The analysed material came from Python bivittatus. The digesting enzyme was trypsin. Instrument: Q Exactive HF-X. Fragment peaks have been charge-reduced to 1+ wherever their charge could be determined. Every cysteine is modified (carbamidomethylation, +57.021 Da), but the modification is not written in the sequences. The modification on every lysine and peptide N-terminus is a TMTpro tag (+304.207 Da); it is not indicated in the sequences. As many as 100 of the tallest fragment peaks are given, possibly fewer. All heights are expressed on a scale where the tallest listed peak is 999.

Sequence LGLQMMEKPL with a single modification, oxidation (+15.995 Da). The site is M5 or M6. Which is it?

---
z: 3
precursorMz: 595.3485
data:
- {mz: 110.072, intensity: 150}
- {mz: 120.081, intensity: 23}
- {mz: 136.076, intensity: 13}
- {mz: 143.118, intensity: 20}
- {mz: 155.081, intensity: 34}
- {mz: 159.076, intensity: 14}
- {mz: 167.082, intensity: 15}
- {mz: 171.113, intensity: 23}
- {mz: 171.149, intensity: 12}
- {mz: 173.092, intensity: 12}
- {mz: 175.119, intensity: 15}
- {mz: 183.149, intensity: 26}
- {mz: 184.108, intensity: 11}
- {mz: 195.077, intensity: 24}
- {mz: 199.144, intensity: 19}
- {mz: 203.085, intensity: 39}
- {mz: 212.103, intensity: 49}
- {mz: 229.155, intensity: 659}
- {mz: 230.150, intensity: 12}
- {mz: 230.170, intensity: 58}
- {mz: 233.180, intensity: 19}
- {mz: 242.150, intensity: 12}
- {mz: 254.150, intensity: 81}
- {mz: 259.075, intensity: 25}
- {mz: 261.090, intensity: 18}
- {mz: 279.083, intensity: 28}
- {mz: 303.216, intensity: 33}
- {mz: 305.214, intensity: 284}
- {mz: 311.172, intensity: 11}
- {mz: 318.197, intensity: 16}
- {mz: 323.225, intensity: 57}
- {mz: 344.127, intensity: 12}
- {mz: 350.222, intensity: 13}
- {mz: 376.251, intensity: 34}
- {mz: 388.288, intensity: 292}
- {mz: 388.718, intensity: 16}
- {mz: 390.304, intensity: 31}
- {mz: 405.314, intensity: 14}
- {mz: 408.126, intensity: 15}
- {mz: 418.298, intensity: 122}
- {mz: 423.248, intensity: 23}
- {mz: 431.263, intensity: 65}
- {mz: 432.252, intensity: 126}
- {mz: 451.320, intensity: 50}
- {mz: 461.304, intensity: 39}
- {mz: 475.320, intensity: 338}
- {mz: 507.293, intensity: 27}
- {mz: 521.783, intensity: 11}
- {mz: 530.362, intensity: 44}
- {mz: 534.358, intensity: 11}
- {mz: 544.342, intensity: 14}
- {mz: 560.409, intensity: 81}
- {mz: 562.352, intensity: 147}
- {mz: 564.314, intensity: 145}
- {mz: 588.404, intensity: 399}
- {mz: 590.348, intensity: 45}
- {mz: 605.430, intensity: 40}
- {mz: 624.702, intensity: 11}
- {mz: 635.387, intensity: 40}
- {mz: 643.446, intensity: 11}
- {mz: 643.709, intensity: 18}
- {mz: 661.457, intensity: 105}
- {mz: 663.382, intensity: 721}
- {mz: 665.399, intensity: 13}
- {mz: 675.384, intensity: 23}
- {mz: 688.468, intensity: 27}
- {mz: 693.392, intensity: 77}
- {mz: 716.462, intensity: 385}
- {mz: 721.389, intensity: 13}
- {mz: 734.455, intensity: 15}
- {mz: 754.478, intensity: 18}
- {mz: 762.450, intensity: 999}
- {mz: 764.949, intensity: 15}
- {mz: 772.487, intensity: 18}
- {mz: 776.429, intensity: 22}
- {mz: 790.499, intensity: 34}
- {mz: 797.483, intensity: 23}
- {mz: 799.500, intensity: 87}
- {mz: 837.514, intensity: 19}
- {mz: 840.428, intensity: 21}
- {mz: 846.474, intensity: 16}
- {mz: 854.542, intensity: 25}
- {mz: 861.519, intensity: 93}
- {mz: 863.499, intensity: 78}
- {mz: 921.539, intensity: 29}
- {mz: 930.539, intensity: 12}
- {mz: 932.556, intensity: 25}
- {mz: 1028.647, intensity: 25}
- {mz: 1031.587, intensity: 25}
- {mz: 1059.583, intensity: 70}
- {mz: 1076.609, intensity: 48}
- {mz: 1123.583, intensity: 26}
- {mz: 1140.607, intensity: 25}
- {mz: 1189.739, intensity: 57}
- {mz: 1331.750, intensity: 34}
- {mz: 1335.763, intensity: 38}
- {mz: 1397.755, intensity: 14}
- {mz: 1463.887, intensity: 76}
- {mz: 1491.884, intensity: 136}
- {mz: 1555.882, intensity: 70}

When tested against b5 at 863.499 and y5 at 921.539, the placement at M5 holds and the placement at M6 does not. With the modification at M5, the peptide reads LGLQM(+15.99)MEKPL.

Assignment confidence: confident
Annotated peaks: y2 at 229.155; b3 at 588.404; b4 at 716.462; b2 at 475.320; cleaved tag at 305.214; b8-CH4SO at 1491.884; b1 at 418.298; y3 at 661.457; b5-CH4SO at 799.500; a3 at 560.409; b5 at 863.499; MEK internal at 693.392; b8 at 1555.882; b7-CH4SO at 1059.583; y4 at 790.499; a1 at 390.304; y5 at 921.539; a4 at 688.468; b7 at 1123.583; MEK-H2O internal at 675.384; M(+15.99)MEK internal at 840.428; y4-H2O at 772.487; b5-NH3 at 846.474; M(+15.99)ME internal at 408.126; b6-CH4SO at 930.539; y3-H2O at 643.446